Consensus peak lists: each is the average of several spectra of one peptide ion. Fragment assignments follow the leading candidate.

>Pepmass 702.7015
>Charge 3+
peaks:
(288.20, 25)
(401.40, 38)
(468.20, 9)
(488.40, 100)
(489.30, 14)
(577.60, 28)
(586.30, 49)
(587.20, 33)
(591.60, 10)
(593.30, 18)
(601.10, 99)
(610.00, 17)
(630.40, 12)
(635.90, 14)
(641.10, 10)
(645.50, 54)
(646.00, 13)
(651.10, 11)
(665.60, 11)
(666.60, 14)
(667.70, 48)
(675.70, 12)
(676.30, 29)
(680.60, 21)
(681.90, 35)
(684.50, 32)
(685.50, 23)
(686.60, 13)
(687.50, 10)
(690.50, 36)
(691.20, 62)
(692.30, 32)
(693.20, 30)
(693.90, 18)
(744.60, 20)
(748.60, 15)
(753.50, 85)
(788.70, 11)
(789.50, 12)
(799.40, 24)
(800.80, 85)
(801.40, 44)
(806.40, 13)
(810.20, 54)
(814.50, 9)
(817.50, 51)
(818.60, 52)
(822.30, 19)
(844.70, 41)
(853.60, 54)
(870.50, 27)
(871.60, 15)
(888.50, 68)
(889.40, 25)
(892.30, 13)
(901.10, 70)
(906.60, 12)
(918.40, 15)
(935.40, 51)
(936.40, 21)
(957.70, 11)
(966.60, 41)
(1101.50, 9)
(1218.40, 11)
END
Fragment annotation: y2 (288.20); y3 (401.40); y4 (488.40); y7 (817.50); y8 (888.50); y11^2 (586.30); y12^2 (651.10); b5 (593.30); b7 (806.40); b8 (935.40); b11^2 (610.00); b12^2 (645.50); b14^2 (753.50); b15^2 (810.20); b16^2 (853.60); b18^2 (966.60); y8-H2O (870.50); b8-NH3 (918.40); b10-H2O (1101.50); b13-H2O^2 (693.90); b17-H2O^2 (901.10); b18-H2O^2 (957.70); y4 13C (489.30); y8-H2O 13C (871.60); y8 13C (889.40); b8 13C (936.40)
Sequence: FQAVM(+15.99)VNEPSVADTISILR
Certainty: 99%
Competing matches: none in contention
Calculated mass: 2105.0827 Da
Bond coverage: 10 of 18
Protein's organism: Schizosaccharomyces pombe

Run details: The sample was obtained from Schizosaccharomyces pombe. Method used for fragmentation: CID. Fragments were measured at unit resolution, so match them within 0.5 m/z.